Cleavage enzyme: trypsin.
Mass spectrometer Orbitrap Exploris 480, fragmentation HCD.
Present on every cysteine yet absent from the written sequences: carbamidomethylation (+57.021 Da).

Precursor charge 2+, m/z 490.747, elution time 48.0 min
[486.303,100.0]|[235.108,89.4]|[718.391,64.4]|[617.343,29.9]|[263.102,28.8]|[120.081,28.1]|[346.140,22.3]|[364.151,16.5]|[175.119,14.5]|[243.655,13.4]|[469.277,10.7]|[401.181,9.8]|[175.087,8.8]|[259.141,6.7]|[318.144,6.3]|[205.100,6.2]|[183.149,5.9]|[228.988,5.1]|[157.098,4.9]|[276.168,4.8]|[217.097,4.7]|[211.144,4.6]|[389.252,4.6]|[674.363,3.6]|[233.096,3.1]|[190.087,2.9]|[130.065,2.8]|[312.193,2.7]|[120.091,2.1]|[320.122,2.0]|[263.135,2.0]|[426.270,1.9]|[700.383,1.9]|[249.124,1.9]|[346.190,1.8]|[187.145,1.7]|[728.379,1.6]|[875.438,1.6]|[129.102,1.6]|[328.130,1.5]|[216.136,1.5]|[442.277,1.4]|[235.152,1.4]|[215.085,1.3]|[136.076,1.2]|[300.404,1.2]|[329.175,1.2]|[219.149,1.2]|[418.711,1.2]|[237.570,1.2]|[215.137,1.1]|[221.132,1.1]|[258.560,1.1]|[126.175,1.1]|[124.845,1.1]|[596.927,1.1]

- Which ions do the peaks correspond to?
  y(1) +R (175.119); y(2) +T (276.168); y(3) +I (389.252); y(4) +P (486.303); y(4)++ (243.655); y(5) +M (617.343); y(6) +T (718.391); b(2) +DF (263.102); b(3) +T (364.151); y(2)-NH3 (259.141); y(4)-NH3 (469.277); y(6)-H2O (700.383); b(3)-H2O (346.140); a(2) (235.108); internal PI-CO (183.149); internal IT-CO (187.145); internal TM-CO (205.100); internal PI (211.144); internal TM-H2O (215.085); internal IT (215.137); internal TM (233.096); internal FT (249.124); internal PIT (312.193); imm(F) (120.081)

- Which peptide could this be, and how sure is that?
  DFTMPITR, probability 0.99

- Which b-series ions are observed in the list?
  b2 and b3.